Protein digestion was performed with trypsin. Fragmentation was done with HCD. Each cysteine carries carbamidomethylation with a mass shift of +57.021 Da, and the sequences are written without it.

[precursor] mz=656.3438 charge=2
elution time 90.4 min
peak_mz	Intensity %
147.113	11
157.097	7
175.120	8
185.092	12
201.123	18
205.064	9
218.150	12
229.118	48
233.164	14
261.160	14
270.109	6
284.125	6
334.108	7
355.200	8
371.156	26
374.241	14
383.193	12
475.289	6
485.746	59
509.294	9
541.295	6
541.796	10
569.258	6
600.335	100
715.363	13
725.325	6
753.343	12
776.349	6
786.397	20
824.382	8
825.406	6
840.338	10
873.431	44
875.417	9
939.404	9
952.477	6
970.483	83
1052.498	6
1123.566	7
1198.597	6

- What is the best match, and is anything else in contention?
  1. IDLPSADPEGVAK: confident, 99%

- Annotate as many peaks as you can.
    147.113 y(1)+
  157.097 internal GV
  185.092 internal PS
  201.123 a(2)+
  218.150 y(2)+
  229.118 b(2)+
  284.125 internal ADP
  371.156 internal PSAD
  374.241 y(4)+
  383.193 internal PEGV
  485.746 y(10)++
  600.335 y(6)+
  715.363 y(7)+
  786.397 y(8)+
  873.431 y(9)+
  952.477 y(10)-H2O+
  970.483 y(10)+
  1198.597 y(12)+

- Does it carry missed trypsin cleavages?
  Zero.